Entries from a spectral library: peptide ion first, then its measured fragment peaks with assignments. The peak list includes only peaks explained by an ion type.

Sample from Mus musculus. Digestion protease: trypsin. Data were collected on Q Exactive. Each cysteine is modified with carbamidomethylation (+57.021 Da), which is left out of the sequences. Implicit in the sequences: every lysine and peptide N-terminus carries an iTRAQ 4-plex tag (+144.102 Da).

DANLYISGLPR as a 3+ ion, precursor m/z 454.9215
m=136.076 i=999 <immonium Y>
m=145.108 i=402 <tag ion>
m=158.092 i=88 <y1-NH3>
m=175.119 i=357 <y1>
m=201.124 i=48 <internal IS>
m=255.145 i=313 <y2-NH3>
m=260.136 i=99 <b1>
m=272.172 i=117 <y2>
m=331.174 i=75 <b2>
m=417.220 i=79 <a3>
m=442.277 i=166 <y4>
m=445.216 i=726 <b3>
m=529.309 i=596 <y5>
m=558.300 i=554 <b4>
m=642.393 i=240 <y6>
m=693.373 i=56 <a5>
m=721.364 i=62 <b5>
P(correct): 99%

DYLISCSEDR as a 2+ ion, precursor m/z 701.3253
m=112.087 i=48 <immonium R-NH3>
m=133.043 i=51 <immonium C(cam)>
m=136.075 i=34 <immonium Y>
m=145.108 i=117 <tag ion>
m=157.108 i=34 <y1-H2O>
m=158.092 i=140 <y1-NH3>
m=175.119 i=999 <y1>
m=217.082 i=31 <internal SE>
m=232.139 i=42 <a1>
m=248.070 i=78 <internal SC>
m=260.136 i=540 <b1>
m=273.119 i=80 <y2-NH3>
m=290.145 i=220 <y2>
m=335.101 i=33 <internal SCS>
m=395.205 i=122 <a2>
m=423.199 i=468 <b2>
m=489.195 i=46 <y4-NH3>
m=506.220 i=61 <y4>
m=508.288 i=255 <a3>
m=536.284 i=426 <b3>
m=649.229 i=40 <y5-NH3>
m=649.367 i=83 <b4>
m=666.252 i=82 <y5>
m=718.391 i=36 <b5-H2O>
m=736.255 i=48 <y6-NH3>
m=753.283 i=436 <y6>
m=848.356 i=31 <y7-H2O>
m=866.366 i=418 <y7>
m=979.451 i=211 <y8>
m=1142.513 i=275 <y9>
P(correct): 99%

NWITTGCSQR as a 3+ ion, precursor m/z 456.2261
m=133.043 i=121 <immonium C(cam)>
m=145.108 i=606 <tag ion>
m=158.092 i=268 <y1-NH3>
m=175.119 i=999 <y1>
m=259.152 i=529 <b1>
m=286.151 i=117 <y2-NH3>
m=390.209 i=420 <y3>
m=417.236 i=161 <a2>
m=445.231 i=691 <b2>
m=550.235 i=269 <y4>
m=558.317 i=165 <b3>
m=607.260 i=708 <y5>
m=641.353 i=186 <b4-H2O>
m=708.309 i=382 <y6>
m=809.358 i=187 <y7>
P(correct): 99%

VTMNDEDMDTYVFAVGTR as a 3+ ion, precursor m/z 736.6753
m=104.053 i=168 <immonium M>
m=120.081 i=181 <immonium F>
m=136.076 i=823 <immonium Y>
m=145.108 i=326 <tag ion>
m=158.093 i=115 <y1-NH3>
m=171.113 i=71 <internal AV>
m=175.119 i=288 <y1>
m=216.182 i=206 <a1>
m=217.082 i=75 <internal DT>
m=219.080 i=77 <internal DM-CO>
m=219.113 i=104 <internal FA>
m=219.149 i=67 <internal VF-CO>
m=244.177 i=486 <b1>
m=245.076 i=72 <internal DE>
m=247.075 i=111 <internal DM>
m=247.144 i=71 <internal VF>
m=316.162 i=140 <y3-NH3>
m=318.181 i=84 <internal VFA>
m=333.188 i=321 <y3>
m=345.225 i=165 <b2>
m=432.258 i=221 <y4>
m=476.266 i=207 <b3>
m=503.294 i=395 <y5>
m=590.308 i=243 <b4>
m=632.356 i=118 <y6-H2O>
m=650.362 i=999 <y6>
m=705.336 i=492 <b5>
m=749.431 i=690 <y7>
m=834.378 i=195 <b6>
m=912.494 i=318 <y8>
m=949.405 i=879 <b7>
m=1013.539 i=150 <y9>
m=1080.443 i=109 <b8>
m=1128.570 i=110 <y10>
m=1195.471 i=181 <b9>
m=1278.511 i=167 <b10-H2O>
m=1296.518 i=76 <b10>
P(correct): 99%